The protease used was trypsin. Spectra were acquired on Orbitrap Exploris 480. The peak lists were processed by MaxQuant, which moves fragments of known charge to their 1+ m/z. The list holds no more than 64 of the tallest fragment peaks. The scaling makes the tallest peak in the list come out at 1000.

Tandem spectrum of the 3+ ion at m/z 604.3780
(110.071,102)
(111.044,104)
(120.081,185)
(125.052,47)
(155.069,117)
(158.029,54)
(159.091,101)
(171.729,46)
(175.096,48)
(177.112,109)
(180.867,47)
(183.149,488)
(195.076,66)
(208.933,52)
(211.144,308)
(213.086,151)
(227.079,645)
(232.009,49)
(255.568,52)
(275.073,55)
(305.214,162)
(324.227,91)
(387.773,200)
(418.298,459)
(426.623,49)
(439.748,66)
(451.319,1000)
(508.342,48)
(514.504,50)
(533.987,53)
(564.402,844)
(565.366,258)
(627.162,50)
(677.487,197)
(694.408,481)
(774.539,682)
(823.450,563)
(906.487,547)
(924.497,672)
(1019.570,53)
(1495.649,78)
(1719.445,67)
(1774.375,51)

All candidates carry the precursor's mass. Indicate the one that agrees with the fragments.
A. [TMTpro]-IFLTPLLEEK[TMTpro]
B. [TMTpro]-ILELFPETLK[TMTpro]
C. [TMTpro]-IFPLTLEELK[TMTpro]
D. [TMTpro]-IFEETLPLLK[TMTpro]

Answer: D ([TMTpro]-IFEETLPLLK[TMTpro]). Matches among the b and y ions: 3 for A, 3 for B, 4 for C and 10 for D.

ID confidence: very high, 99%
Fragment annotation: imm(F) = 120.081 | internal LP-CO = 183.149 | internal LP = 211.144 | cleaved tag = 305.214 | internal LPL = 324.227 | y4²⁺ = 387.773 | b1 = 418.298 | y1 = 451.319 | y2 = 564.402 | b2 = 565.366 | y3 = 677.487 | b3 = 694.408 | y4 = 774.539 | b4 = 823.450 | b5-H2O = 906.487 | b5 = 924.497 | b6-H2O = 1019.570